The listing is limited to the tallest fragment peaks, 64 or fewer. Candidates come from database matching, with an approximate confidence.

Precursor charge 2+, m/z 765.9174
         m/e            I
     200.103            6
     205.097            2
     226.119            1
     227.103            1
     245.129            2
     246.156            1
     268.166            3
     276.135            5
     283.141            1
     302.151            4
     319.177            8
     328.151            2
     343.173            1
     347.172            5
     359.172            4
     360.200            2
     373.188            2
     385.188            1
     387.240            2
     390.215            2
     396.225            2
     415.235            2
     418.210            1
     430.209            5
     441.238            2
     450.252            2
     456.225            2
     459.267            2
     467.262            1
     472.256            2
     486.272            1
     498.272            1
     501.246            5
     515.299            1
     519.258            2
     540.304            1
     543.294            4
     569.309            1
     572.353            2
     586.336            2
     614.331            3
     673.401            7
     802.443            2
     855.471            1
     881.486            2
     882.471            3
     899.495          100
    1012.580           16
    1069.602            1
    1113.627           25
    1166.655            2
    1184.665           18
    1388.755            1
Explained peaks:
  246.156 y2
  360.200 y3
  459.267 y4
  572.353 y5
  673.401 y6
  802.443 y7
  899.495 y8
  450.252 y8++
  1012.580 y9
  1113.627 y10
  1184.665 y11
  1388.755 y13
  200.103 b3
  347.172 b4
  418.210 b5
  519.258 b6
  343.173 y3-NH3
  881.486 y8-H2O
  882.471 y8-NH3
  1166.655 y11-H2O
  501.246 b6-H2O
  614.331 b7-H2O
  319.177 a4
  390.215 a5
  205.097 internal GF
  227.103 internal PE
  276.135 internal AGF
  328.151 internal PET
  441.238 internal TLPE
  540.304 internal PETLV
Leading candidate: AAGFATLPETLVNAR
Posterior probability: 99%
Modified residues: none; Theoretical neutral mass: 1529.8202 Da; Error: +0.0 ppm; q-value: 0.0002; Taxon: Chlorobaculum tepidum; Precursor neutral mass: 1529.820 Da; Order not fixed by the main ion series: A14-R15

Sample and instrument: Species sampled: Chlorobaculum tepidum TLS. Sample details: material: extracellular sulfur globules; time: 40 hours post incubation. Cleaved with trypsin. The experiment used HCD for fragmentation.